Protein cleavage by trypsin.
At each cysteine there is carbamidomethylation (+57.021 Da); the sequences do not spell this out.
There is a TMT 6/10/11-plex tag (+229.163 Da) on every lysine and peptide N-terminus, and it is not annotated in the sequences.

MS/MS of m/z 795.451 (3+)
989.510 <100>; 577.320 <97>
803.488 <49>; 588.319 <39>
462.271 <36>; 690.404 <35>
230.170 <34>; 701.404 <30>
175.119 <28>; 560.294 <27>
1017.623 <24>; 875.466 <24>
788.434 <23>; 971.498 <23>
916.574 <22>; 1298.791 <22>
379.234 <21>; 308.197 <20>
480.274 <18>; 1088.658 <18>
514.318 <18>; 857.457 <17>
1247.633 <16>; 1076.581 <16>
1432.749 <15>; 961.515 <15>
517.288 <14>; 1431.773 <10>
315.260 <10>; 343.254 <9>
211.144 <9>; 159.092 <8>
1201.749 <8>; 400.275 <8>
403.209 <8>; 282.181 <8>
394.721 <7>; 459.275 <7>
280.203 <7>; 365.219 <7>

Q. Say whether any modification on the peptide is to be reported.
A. No reportable modification.

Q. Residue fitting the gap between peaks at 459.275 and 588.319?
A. That is a gap of 129.044, so it matches glutamate (E) (residue mass 129.043).

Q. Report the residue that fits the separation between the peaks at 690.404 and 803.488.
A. They sit 113.084 apart, and that matches leucine or isoleucine (L/I) (residue mass 113.084).

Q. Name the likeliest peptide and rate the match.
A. TQELSSNPPLATILIPPHAR [secure]

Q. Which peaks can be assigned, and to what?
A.
175.119 → y1+
577.320 → y5+
690.404 → y6+
803.488 → y7+
916.574 → y8+
1017.623 → y9+
1088.658 → y10+
1201.749 → y11+
1298.791 → y12+
459.275 → b2+
588.319 → b3+
701.404 → b4+
788.434 → b5+
875.466 → b6+
989.510 → b7+
560.294 → y5-NH3+
857.457 → b6-H2O+
971.498 → b7-H2O+
961.515 → a7+
211.144 → internal PL
282.181 → internal PLA
308.197 → internal PPL
379.234 → internal PPLA
403.209 → internal PPHA
230.170 → cleaved tag

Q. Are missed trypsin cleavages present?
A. None were missed.

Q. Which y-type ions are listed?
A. y1, y5, y6, y7, y8, y9, y10, y11 and y12.

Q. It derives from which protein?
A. Glycogen synthase kinase-3 beta (GSK3B, P49841), residues 364 to 383.